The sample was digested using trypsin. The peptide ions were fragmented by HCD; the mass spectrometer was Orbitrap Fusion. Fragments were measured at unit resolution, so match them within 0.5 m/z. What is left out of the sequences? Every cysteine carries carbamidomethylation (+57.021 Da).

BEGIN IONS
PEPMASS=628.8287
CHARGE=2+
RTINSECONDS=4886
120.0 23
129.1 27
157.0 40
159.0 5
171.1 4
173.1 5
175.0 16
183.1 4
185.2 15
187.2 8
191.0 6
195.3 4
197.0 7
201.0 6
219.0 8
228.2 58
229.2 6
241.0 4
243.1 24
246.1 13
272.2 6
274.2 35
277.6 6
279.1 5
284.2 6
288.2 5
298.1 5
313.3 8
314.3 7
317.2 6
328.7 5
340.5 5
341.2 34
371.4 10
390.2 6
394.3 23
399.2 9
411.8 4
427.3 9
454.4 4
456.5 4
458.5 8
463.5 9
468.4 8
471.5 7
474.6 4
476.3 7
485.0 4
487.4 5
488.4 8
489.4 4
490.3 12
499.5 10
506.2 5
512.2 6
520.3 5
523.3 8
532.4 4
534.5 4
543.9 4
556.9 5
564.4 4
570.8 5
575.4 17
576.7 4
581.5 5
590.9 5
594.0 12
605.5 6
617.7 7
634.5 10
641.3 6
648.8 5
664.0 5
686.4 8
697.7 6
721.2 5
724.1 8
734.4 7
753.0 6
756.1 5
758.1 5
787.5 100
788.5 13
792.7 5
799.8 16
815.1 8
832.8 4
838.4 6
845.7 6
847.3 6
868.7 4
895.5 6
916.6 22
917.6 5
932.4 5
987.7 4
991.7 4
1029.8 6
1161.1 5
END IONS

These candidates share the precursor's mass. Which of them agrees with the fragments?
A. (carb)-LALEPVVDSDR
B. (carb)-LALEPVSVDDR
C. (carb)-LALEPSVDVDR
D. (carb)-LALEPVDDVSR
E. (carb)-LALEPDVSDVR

Select E ((carb)-LALEPDVSDVR). A count of matched b and y ions gives 10 for A, 11 for B, 11 for C, 11 for D and 14 for E.

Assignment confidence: 90%
What each peak is:
| m/z | ion |
|---|---|
| 787.5 | y7 |
| 228.2 | b2 |
| 157.0 | b1 |
| 274.2 | y2 |
| 341.2 | b3 |
| 129.1 | a1 |
| 394.3 | y7 2+ |
| 916.6 | y8 |
| 575.4 | y5 |
| 175.0 | y1 |
| 788.5 | y7 isotope |
| 371.4 | y3-H2O |
| 313.3 | a3 |
| 476.3 | y4 |
| 917.6 | y8 isotope |